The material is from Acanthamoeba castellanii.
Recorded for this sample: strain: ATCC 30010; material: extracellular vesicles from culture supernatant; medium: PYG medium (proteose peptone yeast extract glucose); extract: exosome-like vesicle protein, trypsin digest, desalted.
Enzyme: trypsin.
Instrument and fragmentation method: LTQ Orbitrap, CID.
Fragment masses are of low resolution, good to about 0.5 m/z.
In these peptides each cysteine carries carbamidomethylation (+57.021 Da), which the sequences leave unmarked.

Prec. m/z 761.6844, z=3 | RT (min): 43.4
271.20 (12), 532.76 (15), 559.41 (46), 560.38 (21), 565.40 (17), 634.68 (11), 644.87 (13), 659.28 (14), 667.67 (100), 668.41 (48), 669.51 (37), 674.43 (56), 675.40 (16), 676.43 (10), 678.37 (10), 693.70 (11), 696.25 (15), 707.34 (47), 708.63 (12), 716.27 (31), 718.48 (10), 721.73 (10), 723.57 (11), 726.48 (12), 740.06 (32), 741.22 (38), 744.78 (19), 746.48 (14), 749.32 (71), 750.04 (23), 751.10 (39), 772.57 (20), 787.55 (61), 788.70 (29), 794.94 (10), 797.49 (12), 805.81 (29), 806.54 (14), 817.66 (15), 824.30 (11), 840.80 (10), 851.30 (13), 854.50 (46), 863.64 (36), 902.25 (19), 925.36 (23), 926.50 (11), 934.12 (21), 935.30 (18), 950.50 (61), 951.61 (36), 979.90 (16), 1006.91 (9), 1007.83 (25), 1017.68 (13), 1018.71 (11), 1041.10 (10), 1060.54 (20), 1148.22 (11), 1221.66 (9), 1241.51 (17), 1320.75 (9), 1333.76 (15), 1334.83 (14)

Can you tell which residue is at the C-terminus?
Arginine [R].

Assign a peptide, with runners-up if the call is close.
GNVPNTYAECNIYLDPESAR - near certain

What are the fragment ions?
mz,ion
559.41,y5
674.43,y6
787.55,y7
950.50,y8
851.30,y14(2+)
1006.91,y17(2+)
271.20,b3
746.48,b7
817.66,b8
1333.76,b12
667.67,b12(2+)
749.32,b13(2+)
805.81,b14(2+)
565.40,b6-H2O
740.06,b13-H2O(2+)
718.48,a7
560.38,y5+i
675.40,y6+i
788.70,y7+i
951.61,y8+i
1334.83,b12+i

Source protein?
Inosineuridine preferring nucleoside hydrolase family protein (ACA1_391430, L8GQ41), residues 237 to 256.

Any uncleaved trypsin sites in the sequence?
The peptide contains none.

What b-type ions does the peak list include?
b3, b7, b8, b12, b13 and b14.